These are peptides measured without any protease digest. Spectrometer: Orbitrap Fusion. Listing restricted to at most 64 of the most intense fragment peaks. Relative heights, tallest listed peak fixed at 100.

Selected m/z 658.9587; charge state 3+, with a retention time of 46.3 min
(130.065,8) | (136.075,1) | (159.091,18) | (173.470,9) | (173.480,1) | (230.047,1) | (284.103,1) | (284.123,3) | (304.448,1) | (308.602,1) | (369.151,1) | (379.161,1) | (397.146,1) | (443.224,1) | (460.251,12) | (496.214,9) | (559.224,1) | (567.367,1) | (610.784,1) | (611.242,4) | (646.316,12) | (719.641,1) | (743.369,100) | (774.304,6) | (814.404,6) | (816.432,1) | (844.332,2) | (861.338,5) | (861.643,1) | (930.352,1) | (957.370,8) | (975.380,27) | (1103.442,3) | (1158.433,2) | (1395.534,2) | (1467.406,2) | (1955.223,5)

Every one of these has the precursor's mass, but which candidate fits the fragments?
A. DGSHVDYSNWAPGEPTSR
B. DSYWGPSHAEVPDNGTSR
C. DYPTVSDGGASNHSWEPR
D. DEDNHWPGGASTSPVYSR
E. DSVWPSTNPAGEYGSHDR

Final answer: A, DGSHVDYSNWAPGEPTSR. How many b and y ions does each candidate match? 10 for A, 0 for B, 0 for C, 0 for D and 1 for E.

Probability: 99%
Assignments: Y immonium = 136.075 | W immonium = 159.091 | int(PGE) = 284.123 | a4 = 369.151 | b4 = 397.146 | y4-NH3 = 443.224 | y4 = 460.251 | b5 = 496.214 | b6 = 611.242 | y6 = 646.316 | y7 = 743.369 | b7 = 774.304 | y8 = 814.404 | b8 = 861.338 | b9-H2O = 957.370 | b9 = 975.380